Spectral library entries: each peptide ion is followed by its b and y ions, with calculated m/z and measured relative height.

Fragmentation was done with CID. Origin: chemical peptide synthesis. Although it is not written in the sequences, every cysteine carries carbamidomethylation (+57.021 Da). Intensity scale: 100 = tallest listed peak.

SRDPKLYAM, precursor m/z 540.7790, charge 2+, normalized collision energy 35
359.167   100.00 = b_3
722.391   64.36 = y_6
466.253   46.80 = b_8++
430.735   37.55 = b_7++
697.399   23.69 = b_6
584.315   22.24 = b_5
860.462   13.78 = b_7
221.095   6.68 = y_2
384.159   6.24 = y_3
244.140   5.42 = b_2
497.243   5.21 = y_4
497.263   5.21 = y_8++
456.220   4.83 = b_4
349.203   4.56 = b_6++
837.417   2.27 = y_7
931.500   2.26 = b_8
313.173   1.94 = y_5++
419.212   1.18 = y_7++
625.338   0.92 = y_5
361.699   0.51 = y_6++

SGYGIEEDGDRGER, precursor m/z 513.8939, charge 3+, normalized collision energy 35
616.779   100.00 = y_11++
531.726   32.57 = y_9++
698.310   30.40 = y_12++
588.268   20.58 = y_10++
478.230   9.69 = b_5
467.205   7.20 = y_8++
308.124   6.03 = b_3
726.821   5.75 = y_13++
345.170   5.64 = y_6++
365.146   4.60 = b_4
402.683   3.50 = y_7++
607.272   2.17 = b_6
689.333   1.92 = y_6
683.281   1.36 = b_13++
590.249   1.21 = b_11++
175.119   0.89 = y_1
259.146   0.86 = y_4++
851.342   0.85 = b_8
361.183   0.45 = y_3
632.311   0.45 = y_5
316.659   0.42 = y_5++
804.359   0.38 = y_7
517.284   0.36 = y_4
736.315   0.35 = b_7
1023.390   0.17 = b_10
304.162   0.13 = y_2
181.095   0.10 = y_3++
145.061   0.09 = b_2
933.402   0.06 = y_8
908.363   0.05 = b_9
1062.445   0.02 = y_9

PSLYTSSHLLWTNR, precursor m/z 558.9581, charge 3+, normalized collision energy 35
550.293   100.00 = b_10++
689.349   85.60 = y_11++
689.373   85.60 = y_5
745.891   70.75 = y_12++
789.407   67.68 = y_13++
493.751   59.03 = b_9++
437.209   45.68 = b_8++
576.289   37.18 = y_4
607.817   31.81 = y_10++
802.457   19.38 = y_6
470.262   15.41 = y_7++
873.410   13.53 = b_8
390.210   12.40 = y_3
185.092   10.30 = b_2
643.332   6.69 = b_11++
461.239   6.39 = b_4
298.176   6.26 = b_3
750.878   5.55 = b_13++
736.351   5.07 = b_7
175.119   4.90 = y_1
693.856   4.12 = b_12++
986.494   3.73 = b_9
345.190   3.24 = y_5++
289.162   2.89 = y_2
649.319   2.30 = b_6
939.516   1.53 = y_7
1099.578   1.41 = b_10
1113.580   0.98 = y_9
1214.628   0.77 = y_10
562.287   0.64 = b_5
1026.548   0.34 = y_8

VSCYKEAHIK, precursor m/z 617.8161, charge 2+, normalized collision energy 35
544.763   100.00 = b_9++
568.282   99.17 = y_9++
975.435   77.64 = b_8
1088.519   61.28 = b_9
488.221   50.39 = b_8++
888.494   49.85 = y_7
510.202   46.85 = b_4
524.766   44.17 = y_8++
597.336   36.08 = y_5
260.197   32.69 = y_2
725.430   25.98 = y_6
347.138   23.24 = b_3
444.751   22.78 = y_7++
468.293   22.62 = y_4
397.256   22.56 = y_3
767.339   18.08 = b_6
838.376   14.97 = b_7
419.692   7.98 = b_7++
638.297   6.19 = b_5
363.219   4.75 = y_6++
1048.524   4.32 = y_8
384.173   4.13 = b_6++
1135.556   1.82 = y_9
187.108   1.68 = b_2

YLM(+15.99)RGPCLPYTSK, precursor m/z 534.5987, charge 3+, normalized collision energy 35
663.321   100.00 = y_11++
595.309   23.67 = y_5
719.863   19.86 = y_12++
504.244   14.88 = b_8++
589.803   9.79 = y_10++
447.702   9.52 = b_7++
277.155   7.31 = b_2
498.256   5.84 = y_4
298.158   4.75 = y_5++
434.715   4.61 = y_7++
483.242   4.58 = y_8++
708.393   3.99 = y_6
511.752   3.91 = y_9++
894.396   3.05 = b_7
637.313   2.96 = b_5
728.342   2.78 = b_12++
424.190   2.67 = b_3
354.700   2.14 = y_6++
319.160   2.08 = b_5++
335.193   1.86 = y_3
634.302   1.59 = b_10++
580.291   1.47 = b_4
1007.480   1.45 = b_8
290.649   1.32 = b_4++
234.145   1.05 = y_2
1022.498   0.85 = y_9
868.423   0.84 = y_7
367.686   0.58 = b_6++
965.476   0.50 = y_8
734.365   0.11 = b_6
168.100   0.10 = y_3++
1104.533   0.07 = b_9

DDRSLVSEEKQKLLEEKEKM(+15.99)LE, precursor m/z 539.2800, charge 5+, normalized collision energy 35
703.384   100.00 = y_11++
587.278   69.63 = b_5
686.347   21.03 = b_6
461.731   19.74 = y_7++
640.671   18.71 = y_15+++
590.979   12.62 = b_15+++
510.270   10.48 = b_13+++
708.360   10.25 = b_12++
582.794   9.72 = y_9++
639.336   9.44 = y_10++
597.657   9.17 = y_14+++
474.194   8.22 = b_4
511.945   7.48 = y_12+++
472.576   6.63 = b_12+++
426.560   5.63 = y_10+++
665.317   5.51 = y_5
387.162   4.72 = b_3
387.191   4.72 = b_10+++
387.193   4.72 = b_7++
554.643   4.67 = y_13+++
644.312   4.67 = b_11++
580.283   3.60 = b_10++
740.399   3.27 = y_18+++
343.677   2.97 = b_6++
261.145   2.86 = y_2
429.877   2.42 = b_11+++
773.379   2.37 = b_7
397.210   2.32 = y_6++
831.461   2.30 = y_13++
767.413   2.26 = y_12++
902.421   2.25 = b_8
821.444   2.02 = y_20+++
821.444   2.02 = b_14++
633.993   1.94 = b_16+++
408.180   1.85 = y_3
764.902   1.61 = b_13++
922.455   1.37 = y_7
793.412   1.33 = y_6
895.982   1.33 = y_14++
1031.464   1.31 = b_9
762.404   1.30 = b_19+++
547.965   1.25 = b_14+++
308.157   1.21 = y_7+++
451.714   1.11 = b_8++
237.601   0.92 = b_4++
811.416   0.85 = b_20+++
1051.498   0.83 = y_8
231.061   0.80 = b_2
950.487   0.70 = b_16++
885.965   0.65 = b_15++
719.706   0.64 = b_18+++
351.171   0.57 = y_8+++
333.162   0.56 = y_5++
769.410   0.52 = y_19+++
859.786   0.44 = y_21+++
265.142   0.43 = y_6+++
1159.559   0.37 = b_10
1164.582   0.25 = y_9
268.641   0.24 = y_4++
1053.554   0.20 = y_17++
1014.534   0.12 = b_17++
1004.019   0.10 = y_16++
1277.666   0.05 = y_10
1287.618   0.05 = b_11
194.085   0.04 = b_3++
1231.662   0.03 = y_20++
1216.620   0.02 = b_20++
536.275   0.02 = y_4

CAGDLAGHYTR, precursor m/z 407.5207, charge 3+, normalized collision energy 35
495.244   100.00 = y_9++
352.677   24.61 = y_6++
530.762   19.30 = y_10++
439.230   16.35 = y_3
317.159   16.15 = y_5++
288.648   15.77 = y_4++
289.096   15.77 = b_3
232.075   11.99 = b_2
633.310   11.79 = y_5
391.666   7.20 = b_8++
466.733   6.88 = y_8++
409.219   5.73 = y_7++
576.289   4.15 = y_4
704.347   3.92 = y_6
276.167   3.83 = y_2
517.208   2.38 = b_5
588.245   1.99 = b_6
175.119   1.98 = y_1
473.198   1.93 = b_9++
645.266   1.20 = b_7
817.432   0.34 = y_7
782.325   0.15 = b_8
945.388   0.04 = b_9
404.123   0.03 = b_4
932.458   0.02 = y_8
1046.436   0.01 = b_10

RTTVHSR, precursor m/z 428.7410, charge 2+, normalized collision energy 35
350.690   100.00 = y_6++
595.331   75.15 = b_5
399.210   69.48 = y_3
700.374   57.08 = y_6
682.363   48.66 = b_6
175.119   40.94 = y_1
341.685   35.50 = b_6++
262.151   29.39 = y_2
298.169   23.84 = b_5++
458.272   20.97 = b_4
599.326   20.20 = y_5
498.278   15.17 = y_4
300.167   7.83 = y_5++
258.156   5.19 = b_2
359.204   4.08 = b_3

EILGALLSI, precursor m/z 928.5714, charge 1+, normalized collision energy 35
710.445   100.00 = b_7
797.477   98.14 = b_8
597.361   58.59 = b_6
484.277   14.86 = b_5
686.445   14.70 = y_7
413.239   5.06 = b_4
573.361   4.95 = y_6
356.218   3.23 = b_3
516.339   3.21 = y_5
445.302   2.06 = y_4
332.218   0.50 = y_3
799.529   0.49 = y_8

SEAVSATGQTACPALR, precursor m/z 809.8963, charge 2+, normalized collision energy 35
456.293   100.00 = y_4
616.324   73.83 = y_5
973.488   61.77 = y_9
1163.500   60.55 = b_12
788.408   55.76 = y_7
1074.536   52.59 = y_10
1232.605   50.88 = y_12
1145.573   49.63 = y_11
687.361   39.33 = y_6
1444.674   26.98 = b_15
916.467   26.83 = y_8
1003.469   23.00 = b_11
646.304   16.86 = b_7
766.380   16.13 = y_15++
932.432   14.22 = b_10
666.340   13.17 = y_13++
288.119   12.12 = b_3
288.203   12.12 = y_2
831.384   11.23 = b_9
387.187   10.43 = b_4
703.326   10.00 = b_8
545.257   8.90 = b_6
359.240   6.32 = y_3
573.290   5.57 = y_11++
1331.590   5.06 = b_14
1331.674   5.06 = y_13
474.219   4.31 = b_5
537.772   3.99 = y_10++
1260.552   3.28 = b_13
487.248   0.99 = y_9++
1402.711   0.71 = y_14

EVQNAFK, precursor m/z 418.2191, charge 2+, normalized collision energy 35
147.113   100.00 = y_1
294.181   67.63 = y_2
479.261   60.69 = y_4
542.257   48.71 = b_5
689.325   32.40 = b_6
365.218   28.20 = y_3
607.320   27.59 = y_5
229.118   10.24 = b_2
240.134   9.77 = y_4++
304.164   9.29 = y_5++
471.220   6.41 = b_4
706.388   6.02 = y_6
353.698   2.90 = y_6++
357.177   1.59 = b_3

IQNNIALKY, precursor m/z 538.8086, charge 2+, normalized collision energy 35
835.467   100.00 = y_7
767.441   62.45 = b_7
310.176   53.32 = y_2
494.297   31.52 = y_4
242.150   27.83 = b_2
583.320   22.50 = b_5
482.267   16.92 = y_8++
895.536   16.87 = b_8
654.357   16.82 = b_6
423.260   15.73 = y_3
448.272   10.89 = b_8++
721.424   9.30 = y_6
182.081   7.62 = y_1
963.526   6.99 = y_8
607.381   5.69 = y_5
470.236   4.79 = b_4
356.193   3.48 = b_3
418.237   0.19 = y_7++
361.216   0.14 = y_6++

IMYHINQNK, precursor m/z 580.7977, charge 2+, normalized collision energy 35
458.735   100.00 = y_7++
916.464   52.15 = y_7
753.400   45.80 = y_6
524.256   37.62 = y_8++
616.341   36.21 = y_5
503.257   33.23 = y_4
545.254   21.85 = b_4
658.338   21.57 = b_5
377.204   15.52 = y_6++
245.132   14.88 = b_2
1014.483   11.41 = b_8
900.440   11.32 = b_7
772.381   6.45 = b_6
408.195   4.70 = b_3
261.156   4.18 = y_2
1047.504   3.69 = y_8
507.745   2.76 = b_8++
389.214   2.58 = y_3
273.131   2.24 = b_4++
252.132   0.53 = y_4++